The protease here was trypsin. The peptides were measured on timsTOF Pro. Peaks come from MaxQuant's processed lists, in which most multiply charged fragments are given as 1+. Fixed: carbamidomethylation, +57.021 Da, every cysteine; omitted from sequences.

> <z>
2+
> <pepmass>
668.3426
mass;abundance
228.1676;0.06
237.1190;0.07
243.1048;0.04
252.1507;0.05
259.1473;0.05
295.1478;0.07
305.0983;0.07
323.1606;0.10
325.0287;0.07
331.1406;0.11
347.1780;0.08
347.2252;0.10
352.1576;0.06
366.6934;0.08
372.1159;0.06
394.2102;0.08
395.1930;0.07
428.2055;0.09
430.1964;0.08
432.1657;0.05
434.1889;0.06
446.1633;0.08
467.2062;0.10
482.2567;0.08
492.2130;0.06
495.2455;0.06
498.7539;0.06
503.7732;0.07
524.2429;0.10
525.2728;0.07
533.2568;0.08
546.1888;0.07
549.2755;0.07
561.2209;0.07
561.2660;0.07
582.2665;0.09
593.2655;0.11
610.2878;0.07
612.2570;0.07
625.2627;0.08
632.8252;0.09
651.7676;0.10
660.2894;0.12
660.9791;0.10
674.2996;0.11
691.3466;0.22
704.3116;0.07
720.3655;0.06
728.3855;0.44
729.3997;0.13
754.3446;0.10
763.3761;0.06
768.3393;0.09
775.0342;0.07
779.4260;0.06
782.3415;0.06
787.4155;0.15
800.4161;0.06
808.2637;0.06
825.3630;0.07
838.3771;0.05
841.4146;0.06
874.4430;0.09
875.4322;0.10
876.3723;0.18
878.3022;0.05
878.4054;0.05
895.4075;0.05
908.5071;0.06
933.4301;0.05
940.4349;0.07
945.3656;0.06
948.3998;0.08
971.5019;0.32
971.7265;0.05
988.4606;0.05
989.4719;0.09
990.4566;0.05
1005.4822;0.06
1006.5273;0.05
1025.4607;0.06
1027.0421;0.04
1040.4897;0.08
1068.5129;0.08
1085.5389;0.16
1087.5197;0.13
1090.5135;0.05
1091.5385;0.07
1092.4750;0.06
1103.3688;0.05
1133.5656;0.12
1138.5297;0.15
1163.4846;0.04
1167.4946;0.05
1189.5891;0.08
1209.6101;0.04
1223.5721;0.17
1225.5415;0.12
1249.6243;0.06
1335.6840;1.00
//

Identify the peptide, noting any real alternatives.
HINPSPDDLTVK, 99%

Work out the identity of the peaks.
y2-H2O+ = 228.1676, b3-H2O+ = 347.1780, y3+ = 347.2252, y7++ = 394.2102, b9++ = 495.2455, b5+ = 549.2755, y7+ = 787.4155, y8+ = 874.4430, b8+ = 876.3723, y9+ = 971.5019, b9+ = 989.4719, y10-NH3+ = 1068.5129, y10+ = 1085.5389, b10+ = 1090.5135, b11+ = 1189.5891, prec+ = 1335.6840

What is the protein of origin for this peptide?
Adhesion G-protein coupled receptor G2 (Adgrg2, Q8CJ12), residues 550 to 561.

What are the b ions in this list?
b5, b8, b9, b10 and b11.

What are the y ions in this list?
y3, y7, y8, y9 and y10.

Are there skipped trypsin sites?
Zero.